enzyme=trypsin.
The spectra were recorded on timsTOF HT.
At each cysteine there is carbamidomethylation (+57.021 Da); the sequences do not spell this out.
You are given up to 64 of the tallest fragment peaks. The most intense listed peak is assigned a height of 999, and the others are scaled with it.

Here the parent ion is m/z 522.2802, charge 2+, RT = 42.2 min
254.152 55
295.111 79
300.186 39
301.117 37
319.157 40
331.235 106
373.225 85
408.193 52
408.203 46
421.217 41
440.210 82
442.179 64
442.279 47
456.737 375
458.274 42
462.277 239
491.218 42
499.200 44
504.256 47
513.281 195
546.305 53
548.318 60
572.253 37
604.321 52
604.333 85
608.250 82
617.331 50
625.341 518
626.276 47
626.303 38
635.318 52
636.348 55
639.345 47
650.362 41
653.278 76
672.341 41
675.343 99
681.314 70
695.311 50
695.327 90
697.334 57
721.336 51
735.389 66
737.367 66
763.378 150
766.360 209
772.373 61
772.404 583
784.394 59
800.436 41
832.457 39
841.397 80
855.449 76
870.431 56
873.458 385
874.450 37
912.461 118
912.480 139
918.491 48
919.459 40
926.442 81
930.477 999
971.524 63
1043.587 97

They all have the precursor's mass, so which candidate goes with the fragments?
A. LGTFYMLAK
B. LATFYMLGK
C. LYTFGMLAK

Option A. For the b and y ions, the match counts are 6 for A, 1 for B and 3 for C.

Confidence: good
Peak labels:
mz,ion
930.477,y8
772.404,y6
625.341,y5
873.458,y7
456.737,y8-H2O(2+)
462.277,y4
513.281,prec-H2O(2+)
912.461,y8-H2O
331.235,y3
695.327,b6-H2O
295.111,YM internal
855.449,y7-H2O
442.179,FYM internal
254.152,b3-H2O